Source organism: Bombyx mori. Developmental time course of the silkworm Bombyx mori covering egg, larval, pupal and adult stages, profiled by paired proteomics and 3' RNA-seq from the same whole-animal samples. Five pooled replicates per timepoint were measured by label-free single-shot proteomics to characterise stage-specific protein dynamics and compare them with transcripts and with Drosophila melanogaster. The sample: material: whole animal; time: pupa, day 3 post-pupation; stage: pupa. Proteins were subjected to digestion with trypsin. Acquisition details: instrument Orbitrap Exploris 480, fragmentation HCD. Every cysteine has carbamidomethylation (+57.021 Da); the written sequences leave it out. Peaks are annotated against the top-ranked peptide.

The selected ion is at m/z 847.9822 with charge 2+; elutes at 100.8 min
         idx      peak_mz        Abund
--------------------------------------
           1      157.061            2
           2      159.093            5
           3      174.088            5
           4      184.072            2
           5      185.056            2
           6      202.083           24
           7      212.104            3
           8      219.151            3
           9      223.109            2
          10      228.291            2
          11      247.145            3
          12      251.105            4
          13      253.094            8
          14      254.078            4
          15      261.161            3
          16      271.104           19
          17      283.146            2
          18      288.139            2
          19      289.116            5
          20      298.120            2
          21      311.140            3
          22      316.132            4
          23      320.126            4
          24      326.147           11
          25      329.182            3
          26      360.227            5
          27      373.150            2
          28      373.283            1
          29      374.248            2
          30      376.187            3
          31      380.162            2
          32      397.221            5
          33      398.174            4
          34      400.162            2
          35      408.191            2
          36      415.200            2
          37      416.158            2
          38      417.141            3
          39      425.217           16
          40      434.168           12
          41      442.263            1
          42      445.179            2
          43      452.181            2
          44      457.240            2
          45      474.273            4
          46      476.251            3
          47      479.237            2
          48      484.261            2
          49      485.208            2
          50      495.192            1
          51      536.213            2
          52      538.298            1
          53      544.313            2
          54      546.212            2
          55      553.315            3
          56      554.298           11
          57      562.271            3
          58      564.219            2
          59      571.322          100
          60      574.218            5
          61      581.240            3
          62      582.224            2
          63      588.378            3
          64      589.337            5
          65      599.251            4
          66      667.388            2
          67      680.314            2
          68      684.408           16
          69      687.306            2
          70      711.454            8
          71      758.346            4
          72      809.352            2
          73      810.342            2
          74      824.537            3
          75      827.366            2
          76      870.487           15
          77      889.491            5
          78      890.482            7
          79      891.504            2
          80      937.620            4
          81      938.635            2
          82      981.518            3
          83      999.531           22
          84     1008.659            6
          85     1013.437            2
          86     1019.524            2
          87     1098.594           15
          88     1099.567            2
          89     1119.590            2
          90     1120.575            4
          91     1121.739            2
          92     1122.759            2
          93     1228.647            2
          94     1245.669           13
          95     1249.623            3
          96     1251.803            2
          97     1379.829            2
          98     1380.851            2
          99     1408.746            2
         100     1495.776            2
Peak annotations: 288.139 (a2) | 298.120 (b2-H2O) | 316.132 (b2) | 445.179 (b3) | 574.218 (b4) | 687.306 (b5) | 711.454 (y6) | 758.346 (b6) | 824.537 (y7) | 937.620 (y8) | 1008.659 (y9) | 1121.739 (y10) | 1379.829 (y12)
Best match: (ac)-ICEEIAIIPTKPLR
Confidence: 40%